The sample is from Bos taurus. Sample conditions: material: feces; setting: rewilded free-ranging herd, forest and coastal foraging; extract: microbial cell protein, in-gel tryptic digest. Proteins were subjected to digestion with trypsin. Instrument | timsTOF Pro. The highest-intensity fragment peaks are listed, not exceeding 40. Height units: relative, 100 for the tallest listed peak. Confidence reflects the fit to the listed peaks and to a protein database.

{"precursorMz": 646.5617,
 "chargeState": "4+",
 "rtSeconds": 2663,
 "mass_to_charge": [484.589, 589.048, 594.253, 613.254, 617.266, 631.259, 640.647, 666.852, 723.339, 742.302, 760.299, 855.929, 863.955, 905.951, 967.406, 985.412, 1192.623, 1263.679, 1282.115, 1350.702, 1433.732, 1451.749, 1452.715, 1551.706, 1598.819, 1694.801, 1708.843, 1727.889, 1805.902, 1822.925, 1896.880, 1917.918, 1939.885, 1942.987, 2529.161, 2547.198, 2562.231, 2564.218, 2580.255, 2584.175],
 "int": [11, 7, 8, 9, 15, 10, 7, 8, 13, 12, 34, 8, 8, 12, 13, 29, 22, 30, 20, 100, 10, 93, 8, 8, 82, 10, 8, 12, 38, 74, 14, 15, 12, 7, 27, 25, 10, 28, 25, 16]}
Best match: EKEEDEPQFTSAGENFNKLVSGK [high]
Modified residues: none
Formula: C111H171N29O42
Precursor mass error: +1.6 ppm
Explained intensity: 58%
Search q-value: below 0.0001
Protein: Cytosol aminopeptidase (LAP3, P00727)
Peaks accounted for: 1350.702: y_13, 1451.749: y_14, 1598.819: y_15, 1805.902: y_17-18, 760.299: b_6, 1263.679: y_12, 985.412: b_8, 1192.623: y_11, 617.266: b_10^2, 967.406: b_8-18, 484.589: y_14^3, 631.259: b_5, 1433.732: y_14-18, 613.254: b_5-18, 1708.843: y_16-18, 666.852: y_13-18^2, 863.955: y_16^2